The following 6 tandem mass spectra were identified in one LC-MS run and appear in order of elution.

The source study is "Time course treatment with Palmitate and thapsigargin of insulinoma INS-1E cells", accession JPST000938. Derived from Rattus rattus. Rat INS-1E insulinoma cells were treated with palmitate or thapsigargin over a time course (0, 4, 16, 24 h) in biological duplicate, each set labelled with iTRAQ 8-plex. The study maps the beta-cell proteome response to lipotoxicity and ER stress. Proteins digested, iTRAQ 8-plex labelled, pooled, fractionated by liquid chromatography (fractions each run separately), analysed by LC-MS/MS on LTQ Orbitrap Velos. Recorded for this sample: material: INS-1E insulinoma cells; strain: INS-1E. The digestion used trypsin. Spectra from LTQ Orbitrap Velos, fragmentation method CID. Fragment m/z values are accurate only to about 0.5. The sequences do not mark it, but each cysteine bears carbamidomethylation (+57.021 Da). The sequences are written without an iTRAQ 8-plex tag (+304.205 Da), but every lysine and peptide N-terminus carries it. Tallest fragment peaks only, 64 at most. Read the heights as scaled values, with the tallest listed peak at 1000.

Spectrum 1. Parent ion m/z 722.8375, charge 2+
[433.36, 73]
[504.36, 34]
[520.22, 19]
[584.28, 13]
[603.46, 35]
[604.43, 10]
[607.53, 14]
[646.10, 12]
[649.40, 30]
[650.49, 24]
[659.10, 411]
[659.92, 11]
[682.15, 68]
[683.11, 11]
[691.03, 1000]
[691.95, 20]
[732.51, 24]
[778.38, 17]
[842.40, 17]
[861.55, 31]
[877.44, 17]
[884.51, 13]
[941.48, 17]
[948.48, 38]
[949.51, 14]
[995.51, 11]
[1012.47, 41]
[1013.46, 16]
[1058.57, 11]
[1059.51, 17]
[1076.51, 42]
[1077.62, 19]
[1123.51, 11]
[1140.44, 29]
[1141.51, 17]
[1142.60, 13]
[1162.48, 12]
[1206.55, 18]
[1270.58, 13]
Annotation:
1012.47: y(8)
433.36: b(1) +Q
504.36: b(2) +A
603.46: b(3) +V
732.51: b(4) +E
861.55: b(5) +E
604.43: b(3) M+1
1013.46: y(8) M+1
Hits:
- QAVEEM(ox)M(ox)DR, highly likely
Monoisotopic mass: 1443.6641 Da; Residues whose order the peaks leave open: M6-R9

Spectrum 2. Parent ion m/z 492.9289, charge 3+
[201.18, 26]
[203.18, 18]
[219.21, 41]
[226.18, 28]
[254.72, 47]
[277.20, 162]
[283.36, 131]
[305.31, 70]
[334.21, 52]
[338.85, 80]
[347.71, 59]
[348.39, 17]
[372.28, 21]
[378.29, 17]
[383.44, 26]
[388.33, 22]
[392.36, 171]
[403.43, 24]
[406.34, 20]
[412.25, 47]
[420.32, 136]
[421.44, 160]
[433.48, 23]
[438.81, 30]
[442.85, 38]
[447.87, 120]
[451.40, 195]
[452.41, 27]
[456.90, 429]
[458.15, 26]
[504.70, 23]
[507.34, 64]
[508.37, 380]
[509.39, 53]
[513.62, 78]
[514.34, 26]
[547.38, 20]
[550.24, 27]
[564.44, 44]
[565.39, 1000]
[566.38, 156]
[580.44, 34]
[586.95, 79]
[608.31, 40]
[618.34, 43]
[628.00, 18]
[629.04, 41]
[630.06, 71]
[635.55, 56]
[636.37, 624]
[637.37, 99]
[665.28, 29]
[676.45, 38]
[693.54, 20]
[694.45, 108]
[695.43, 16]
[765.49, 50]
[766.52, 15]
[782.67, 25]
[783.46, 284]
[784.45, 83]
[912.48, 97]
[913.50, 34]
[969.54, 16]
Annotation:
451.40: y(1) +K
226.18: y(1)^2+
508.37: y(2) +G
565.39: y(3) +G
283.36: y(3)^2+
694.45: y(4) +E
347.71: y(4)^2+
421.44: y(5)^2+ +F
420.32: b(1) +D
507.34: b(2) +S
636.37: b(3) +E
783.46: b(4) +F
912.48: b(5) +E
456.90: b(5)^2+
969.54: b(6) +G
676.45: y(4)-18
618.34: b(3)-18
447.87: b(5)-18^2+
608.31: a(3)
392.36: b(4)^2+ or a(1)
452.41: y(1) M+1
509.39: y(2) M+1
566.38: y(3) M+1
637.37: b(3) M+1
695.43: y(4) M+1
784.45: b(4) M+1
913.50: b(5) M+1
Hits:
- DSEFEGGK, almost certain
Monoisotopic mass: 1475.7717 Da; Residues whose order the peaks leave open: none

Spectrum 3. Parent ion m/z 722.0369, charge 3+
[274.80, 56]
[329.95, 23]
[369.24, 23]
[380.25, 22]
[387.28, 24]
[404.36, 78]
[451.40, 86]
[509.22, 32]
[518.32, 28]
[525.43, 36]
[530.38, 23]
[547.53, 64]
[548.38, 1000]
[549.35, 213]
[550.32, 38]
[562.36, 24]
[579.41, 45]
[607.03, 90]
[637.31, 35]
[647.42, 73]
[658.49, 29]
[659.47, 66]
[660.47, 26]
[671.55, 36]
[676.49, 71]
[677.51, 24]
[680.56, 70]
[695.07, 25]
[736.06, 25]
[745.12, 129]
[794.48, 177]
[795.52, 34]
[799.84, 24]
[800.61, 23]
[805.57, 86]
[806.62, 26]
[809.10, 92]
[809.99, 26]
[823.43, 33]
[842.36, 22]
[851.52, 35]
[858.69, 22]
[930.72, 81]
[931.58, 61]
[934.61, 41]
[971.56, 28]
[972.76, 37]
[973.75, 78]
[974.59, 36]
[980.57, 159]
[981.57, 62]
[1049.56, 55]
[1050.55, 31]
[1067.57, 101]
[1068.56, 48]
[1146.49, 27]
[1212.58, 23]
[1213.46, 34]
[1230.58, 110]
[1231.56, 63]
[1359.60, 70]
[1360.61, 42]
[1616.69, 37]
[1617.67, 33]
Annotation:
451.40: y(1) +K
548.38: y(2) +P
274.80: y(2)^2+
676.49: y(3) +Q
805.57: y(4) +E
934.61: y(5) +E
404.36: b(1) +V
518.32: b(2) +N
647.42: b(3) +E
794.48: b(4) +F
851.52: b(5) +G
980.57: b(6) +E
1067.57: b(7) +S
1230.58: b(8) +Y
1359.60: b(9) +E
680.56: b(9)^2+
745.12: b(10)^2+ +E
1616.69: b(11) +Q
809.10: b(11)^2+
530.38: y(2)-18
658.49: y(3)-18
659.47: y(3)-17
1049.56: b(7)-18
525.43: b(7)-18^2+
607.03: b(8)-18^2+
660.47: y(3)-17 M+1
677.51: y(3) M+1
795.52: b(4) M+1
806.62: y(4) M+1
981.57: b(6) M+1
1068.56: b(7) M+1
1231.56: b(8) M+1
1360.61: b(9) M+1
1617.67: b(11) M+1
Hits:
- VNEFGESYEEQPK, almost certain
Monoisotopic mass: 2163.0945 Da; Residues whose order the peaks leave open: none

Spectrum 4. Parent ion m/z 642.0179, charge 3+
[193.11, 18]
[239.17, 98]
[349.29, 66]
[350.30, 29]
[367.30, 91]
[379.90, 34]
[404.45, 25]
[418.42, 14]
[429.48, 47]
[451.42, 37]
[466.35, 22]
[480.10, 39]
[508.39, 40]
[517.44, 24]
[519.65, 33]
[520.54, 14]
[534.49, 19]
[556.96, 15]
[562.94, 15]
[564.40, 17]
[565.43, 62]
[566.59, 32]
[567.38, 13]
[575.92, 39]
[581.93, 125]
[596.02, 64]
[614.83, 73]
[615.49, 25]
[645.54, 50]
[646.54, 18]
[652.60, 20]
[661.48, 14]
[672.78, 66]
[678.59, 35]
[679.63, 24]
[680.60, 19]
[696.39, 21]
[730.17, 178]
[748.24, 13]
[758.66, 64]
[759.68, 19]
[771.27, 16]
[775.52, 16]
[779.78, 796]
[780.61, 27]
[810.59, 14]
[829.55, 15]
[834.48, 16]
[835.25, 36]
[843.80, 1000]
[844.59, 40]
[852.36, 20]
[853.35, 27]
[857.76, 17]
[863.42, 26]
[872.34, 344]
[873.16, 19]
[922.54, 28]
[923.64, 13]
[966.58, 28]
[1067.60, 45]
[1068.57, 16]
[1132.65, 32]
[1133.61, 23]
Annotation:
966.58: y(8)
1067.60: y(9) +T
645.54: b(4)
758.66: b(5) +I
480.10: b(7)^2+ +VT
508.39: b(8)^2+ +G
646.54: b(4) M+1
759.68: b(5) M+1
1068.57: y(9) M+1
Hits:
- GIAVIVTGQGEQYER, highly likely
Monoisotopic mass: 1923.0368 Da; Residues whose order the peaks leave open: G1-V4, Q9-R15

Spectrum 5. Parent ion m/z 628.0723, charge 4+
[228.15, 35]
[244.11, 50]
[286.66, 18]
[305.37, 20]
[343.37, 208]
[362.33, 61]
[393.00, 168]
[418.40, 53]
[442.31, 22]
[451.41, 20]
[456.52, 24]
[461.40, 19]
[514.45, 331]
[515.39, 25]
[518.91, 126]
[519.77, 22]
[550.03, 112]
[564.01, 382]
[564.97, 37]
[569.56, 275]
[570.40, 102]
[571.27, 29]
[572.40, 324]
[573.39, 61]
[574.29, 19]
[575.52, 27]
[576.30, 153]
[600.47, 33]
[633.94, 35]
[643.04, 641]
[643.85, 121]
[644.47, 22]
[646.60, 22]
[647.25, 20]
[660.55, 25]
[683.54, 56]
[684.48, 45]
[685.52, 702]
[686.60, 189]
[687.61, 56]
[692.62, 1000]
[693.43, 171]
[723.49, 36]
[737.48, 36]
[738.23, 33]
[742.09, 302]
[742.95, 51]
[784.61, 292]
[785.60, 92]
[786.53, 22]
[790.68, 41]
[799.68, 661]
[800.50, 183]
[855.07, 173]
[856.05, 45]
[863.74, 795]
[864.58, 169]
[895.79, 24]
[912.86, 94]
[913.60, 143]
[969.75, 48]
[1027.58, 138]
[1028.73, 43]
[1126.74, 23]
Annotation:
518.91: y(8)^2+
569.56: y(9)^2+ +T
643.04: y(10)^2+ +F
692.62: y(11)^2+ +V
742.09: y(12)^2+ +V
799.68: y(13)^2+ +D
863.74: y(14)^2+ +Q
576.30: y(14)^3+
969.75: y(16)^2+ +LV
362.33: b(1) +G
572.40: b(3) +PL
685.52: b(4) +L
343.37: b(4)^2+
784.61: b(5) +V
393.00: b(5)^2+
1027.58: b(7) +QD
514.45: b(7)^2+
1126.74: b(8) +V
564.01: b(8)^2+
737.48: b(11)^2+ +VFT
912.86: y(15)^2+ or b(6)
573.39: b(3) M+1
686.60: b(4) M+1
785.60: b(5) M+1
1028.73: b(7) M+1
Hits:
- GPLLVQDVVFTDEM(ox)AHFDR, almost certain
Monoisotopic mass: 2508.2626 Da; Residues whose order the peaks leave open: P2-L3, D12-R19

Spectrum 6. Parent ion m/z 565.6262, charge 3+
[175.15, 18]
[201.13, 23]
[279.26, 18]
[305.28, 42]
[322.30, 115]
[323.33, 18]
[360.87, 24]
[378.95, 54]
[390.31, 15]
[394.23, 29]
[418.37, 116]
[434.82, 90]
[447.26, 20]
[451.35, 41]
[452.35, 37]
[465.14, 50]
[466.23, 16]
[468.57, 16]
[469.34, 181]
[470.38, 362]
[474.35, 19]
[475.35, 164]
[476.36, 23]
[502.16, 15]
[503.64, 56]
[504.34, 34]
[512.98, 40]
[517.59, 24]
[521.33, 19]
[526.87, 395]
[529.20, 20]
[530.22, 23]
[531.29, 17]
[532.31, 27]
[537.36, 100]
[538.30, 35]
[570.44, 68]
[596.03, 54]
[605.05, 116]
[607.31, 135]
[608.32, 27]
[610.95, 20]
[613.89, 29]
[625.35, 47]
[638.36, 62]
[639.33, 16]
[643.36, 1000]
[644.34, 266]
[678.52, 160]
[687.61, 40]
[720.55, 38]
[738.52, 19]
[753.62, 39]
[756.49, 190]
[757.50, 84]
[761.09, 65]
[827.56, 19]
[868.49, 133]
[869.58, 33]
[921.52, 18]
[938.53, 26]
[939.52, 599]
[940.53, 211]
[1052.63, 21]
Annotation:
175.15: y(1) +R
322.30: y(2) +F
469.34: y(3) +F
643.36: y(5) +SS
756.49: y(6) +I
378.95: y(6)^2+
827.56: y(7) +A
529.20: y(9)^2+ +DD
610.95: y(10)^2+ +Y
475.35: b(2) +GI
638.36: b(3) +Y
868.49: b(5) +DD
434.82: b(5)^2+
939.52: b(6) +A
470.38: b(6)^2+
1052.63: b(7) +I
526.87: b(7)^2+
570.44: b(8)^2+ +S
613.89: b(9)^2+ +S
687.61: b(10)^2+ +F
761.09: b(11)^2+ +F
305.28: y(2)-17
451.35: y(3)-18
625.35: y(5)-18
605.05: b(9)-18^2+
678.52: b(10)-18^2+
476.36: b(2) M+1
639.33: b(3) M+1
644.34: y(5) M+1
757.50: y(6) M+1
869.58: b(5) M+1
940.53: b(6) M+1
Hits:
- GIYDDAISSFFR, almost certain
Monoisotopic mass: 1693.8618 Da; Residues whose order the peaks leave open: G1-I2